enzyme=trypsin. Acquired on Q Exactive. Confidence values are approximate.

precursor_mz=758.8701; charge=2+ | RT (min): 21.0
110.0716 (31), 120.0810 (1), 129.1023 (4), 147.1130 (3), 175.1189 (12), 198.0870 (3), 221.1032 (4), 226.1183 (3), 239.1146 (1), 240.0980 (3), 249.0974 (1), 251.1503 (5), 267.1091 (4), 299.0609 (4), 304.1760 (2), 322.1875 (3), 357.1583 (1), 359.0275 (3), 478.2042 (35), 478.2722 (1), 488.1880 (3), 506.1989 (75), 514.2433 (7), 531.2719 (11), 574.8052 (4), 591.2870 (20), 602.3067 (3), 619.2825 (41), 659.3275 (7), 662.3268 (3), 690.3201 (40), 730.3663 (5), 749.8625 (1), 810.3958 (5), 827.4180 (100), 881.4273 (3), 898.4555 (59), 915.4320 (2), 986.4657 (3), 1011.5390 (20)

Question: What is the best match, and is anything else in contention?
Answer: [-17.0265]-QQEHLAPAGAPMQR (confident)

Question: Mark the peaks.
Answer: 827.4180 [y8]; 506.1989 [b4]; 898.4555 [y9]; 619.2825 [b5]; 690.3201 [b6]; 478.2042 [a4]; 110.0716 [imm(H)]; 591.2870 [a5]; 1011.5390 [y10]; 175.1189 [y1]; 531.2719 [y4]; 514.2433 [y4-NH3]; 659.3275 [y6]; 251.1503 [internal HL]; 810.3958 [y8-NH3]; 730.3663 [y7]; 267.1091 [internal EH]; 574.8052 [y11^2+]; 602.3067 [y5]; 240.0980 [b2]; 986.4657 [b10]; 881.4273 [y9-NH3]; 488.1880 [b4-H2O]; 662.3268 [a6]; 322.1875 [internal HLA]; 226.1183 [internal PAG]; 915.4320 [b9]; 749.8625 [parent-H2O^2+]; 249.0974 [internal EH-H2O]; 239.1146 [internal EH-CO]; 357.1583 [internal PMQ]